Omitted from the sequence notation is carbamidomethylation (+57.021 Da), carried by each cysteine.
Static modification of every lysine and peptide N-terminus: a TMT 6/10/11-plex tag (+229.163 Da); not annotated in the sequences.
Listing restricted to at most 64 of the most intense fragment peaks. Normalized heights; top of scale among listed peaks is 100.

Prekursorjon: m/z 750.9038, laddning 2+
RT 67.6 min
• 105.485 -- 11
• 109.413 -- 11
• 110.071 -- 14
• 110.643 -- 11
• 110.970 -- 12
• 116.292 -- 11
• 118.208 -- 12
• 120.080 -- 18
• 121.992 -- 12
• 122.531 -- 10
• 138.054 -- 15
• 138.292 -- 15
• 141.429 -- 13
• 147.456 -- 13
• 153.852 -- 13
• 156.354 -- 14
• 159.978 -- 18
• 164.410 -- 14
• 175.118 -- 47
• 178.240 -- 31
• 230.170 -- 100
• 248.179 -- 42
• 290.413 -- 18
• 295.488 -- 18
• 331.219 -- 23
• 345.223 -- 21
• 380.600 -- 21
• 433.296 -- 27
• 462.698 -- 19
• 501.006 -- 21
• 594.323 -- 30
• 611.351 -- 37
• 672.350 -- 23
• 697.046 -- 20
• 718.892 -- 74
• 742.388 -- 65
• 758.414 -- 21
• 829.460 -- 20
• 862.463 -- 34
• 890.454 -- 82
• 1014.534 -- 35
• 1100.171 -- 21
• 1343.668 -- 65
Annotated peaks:
- 120.08: Imm-F
- 175.12: y1
- 230.17: tag ion
- 331.22: a1
- 594.32: y5-NH3
- 611.35: y5
- 672.35: b4
- 742.39: p-NH3²⁺
- 758.41: y6
- 829.46: y7
- 862.46: a6
- 890.45: b6
- 1014.53: y9
Putative peptide: EQNAAFPPLER
Reliability: 98%
Formula: C64[13C]4H106N17[15N]O20; Monoisotopic mass: 1499.7935 Da; Precursor mass error: -0.3 ppm; Bonds covered: 5 of 10; Neutral mass: 1499.793 Da

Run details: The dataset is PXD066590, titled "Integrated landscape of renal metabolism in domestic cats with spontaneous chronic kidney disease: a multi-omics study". The sample is from Felis catus. Experimental condition: material: kidney cortex. Cleaved with trypsin. Instrument of acquisition: Orbitrap Fusion Lumos.